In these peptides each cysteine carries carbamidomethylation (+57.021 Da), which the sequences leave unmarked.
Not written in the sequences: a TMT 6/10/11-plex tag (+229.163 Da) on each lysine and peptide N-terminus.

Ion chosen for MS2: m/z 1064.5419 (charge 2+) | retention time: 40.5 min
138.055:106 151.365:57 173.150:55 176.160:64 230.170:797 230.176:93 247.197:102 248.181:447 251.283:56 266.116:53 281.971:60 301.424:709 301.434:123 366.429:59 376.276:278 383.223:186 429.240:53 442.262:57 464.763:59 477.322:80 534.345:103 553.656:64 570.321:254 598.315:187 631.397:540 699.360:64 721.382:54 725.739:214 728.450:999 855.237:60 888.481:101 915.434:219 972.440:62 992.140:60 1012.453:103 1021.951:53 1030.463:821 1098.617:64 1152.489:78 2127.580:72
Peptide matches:
1) H(ox)SQTTDDPLCPPGTK - 90%
Modifications: oxidation on H1
Molecular formula: C84[13C]8H148N22[15N]2O31S
Error: +1.0 ppm
Matched intensity: 63%
Bonds covered: 11 of 14
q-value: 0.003
Protein match: Collagen alpha-1(IV) chain (Col4a1, P02463)
Protein's organism: Mus musculus
Neutral mass: 2127.069 Da
Interpreted peaks:
230.170 → tag ion
376.276 → y1
383.223 → b1
442.262 → a2
477.322 → y2
534.345 → y3
570.321 → a3
598.315 → b3
631.397 → y4
699.360 → b4
728.450 → y5
888.481 → y6
915.434 → b6
1012.453 → b7-H2O
1030.463 → b7
1098.617 → y8

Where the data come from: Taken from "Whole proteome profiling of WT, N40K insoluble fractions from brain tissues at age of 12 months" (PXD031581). The sample derives from Mus musculus. Experimental condition: run type: fraction series; material: hippocampus; time: 12 months of age; extract: RIPA-insoluble fraction (8 M urea, 2% SDS); tmt mix: wild type and N40K transgenic; fraction: 30. Protein digestion was performed with trypsin. The mass spectrometer used was Q Exactive HF, with HCD as the fragmentation method.